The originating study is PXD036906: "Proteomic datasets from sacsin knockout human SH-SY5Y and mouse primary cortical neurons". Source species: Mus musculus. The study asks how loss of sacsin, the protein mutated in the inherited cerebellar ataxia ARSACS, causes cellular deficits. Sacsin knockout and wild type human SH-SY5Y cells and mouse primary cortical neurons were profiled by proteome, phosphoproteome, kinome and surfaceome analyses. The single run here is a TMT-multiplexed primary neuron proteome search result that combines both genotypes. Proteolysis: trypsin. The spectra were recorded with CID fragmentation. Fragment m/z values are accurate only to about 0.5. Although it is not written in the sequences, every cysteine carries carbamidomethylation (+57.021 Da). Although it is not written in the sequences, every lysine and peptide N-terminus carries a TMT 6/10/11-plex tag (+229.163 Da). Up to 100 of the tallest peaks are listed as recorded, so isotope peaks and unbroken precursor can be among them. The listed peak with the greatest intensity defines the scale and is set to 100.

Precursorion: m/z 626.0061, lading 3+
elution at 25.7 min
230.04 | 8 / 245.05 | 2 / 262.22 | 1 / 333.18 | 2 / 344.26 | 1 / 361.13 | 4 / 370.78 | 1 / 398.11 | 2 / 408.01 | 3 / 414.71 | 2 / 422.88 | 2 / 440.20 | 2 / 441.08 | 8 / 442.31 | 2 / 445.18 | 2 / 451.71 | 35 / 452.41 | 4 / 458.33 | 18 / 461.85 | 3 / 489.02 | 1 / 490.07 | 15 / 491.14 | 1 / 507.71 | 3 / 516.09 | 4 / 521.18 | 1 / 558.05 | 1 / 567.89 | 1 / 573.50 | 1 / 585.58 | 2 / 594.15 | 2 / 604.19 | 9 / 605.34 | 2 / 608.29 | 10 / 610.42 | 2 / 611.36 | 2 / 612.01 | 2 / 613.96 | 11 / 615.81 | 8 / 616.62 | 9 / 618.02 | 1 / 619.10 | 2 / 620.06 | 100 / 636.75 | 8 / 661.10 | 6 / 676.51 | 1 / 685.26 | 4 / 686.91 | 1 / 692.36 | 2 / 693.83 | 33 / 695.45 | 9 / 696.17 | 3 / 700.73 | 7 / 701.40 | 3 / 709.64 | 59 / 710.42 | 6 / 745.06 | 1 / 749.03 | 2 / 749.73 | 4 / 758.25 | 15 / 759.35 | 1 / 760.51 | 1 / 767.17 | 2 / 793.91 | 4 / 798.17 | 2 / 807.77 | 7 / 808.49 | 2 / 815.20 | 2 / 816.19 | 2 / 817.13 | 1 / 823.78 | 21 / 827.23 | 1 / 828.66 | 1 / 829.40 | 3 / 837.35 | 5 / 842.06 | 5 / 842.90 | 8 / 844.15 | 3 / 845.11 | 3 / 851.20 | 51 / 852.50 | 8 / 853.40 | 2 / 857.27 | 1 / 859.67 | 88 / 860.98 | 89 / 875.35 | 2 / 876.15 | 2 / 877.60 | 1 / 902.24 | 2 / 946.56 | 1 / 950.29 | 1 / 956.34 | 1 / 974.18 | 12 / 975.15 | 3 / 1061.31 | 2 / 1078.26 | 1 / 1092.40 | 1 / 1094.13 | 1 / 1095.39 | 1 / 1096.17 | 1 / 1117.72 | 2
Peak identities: 458.33 (y4); 451.71 (y6(2+) +SK); 608.29 (y9(2+) +PSE); 636.75 (y10(2+) +G); 693.83 (y11(2+) +N); 490.07 (b2 +ME); 604.19 (b3 +N); 661.10 (b4 +G); 974.18 (b7 +PSE); 709.64 (b9(2+) +SK); 807.77 (b11(2+) +PV); 851.20 (b12(2+) +S); 245.05 (y2-NH3); 842.90 (b12-NH3(2+) or b12-H2O(2+)); 620.06 (precursor-H2O(3+)); 491.14 (b2+i); 605.34 (b3+i); 975.15 (b7+i)
What it could be: {"MENGPSESKPVSR": 0.99}
Mods: only the fixed ones | Formula: C73[13C]8H136N20[15N]2O26S | Calculated monoisotopic mass: 1874.9926 Da | Matched intensity: 47% | Cleavages seen: 7 of 12 | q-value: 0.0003 | From protein: DmX-like protein 2 (Dmxl2, Q8BPN8) | Position in protein: 1930-1942 | Taxon: Mus musculus | Residues whose order the peaks leave open: M1-E2, P5-E7, S8-K9, P10-V11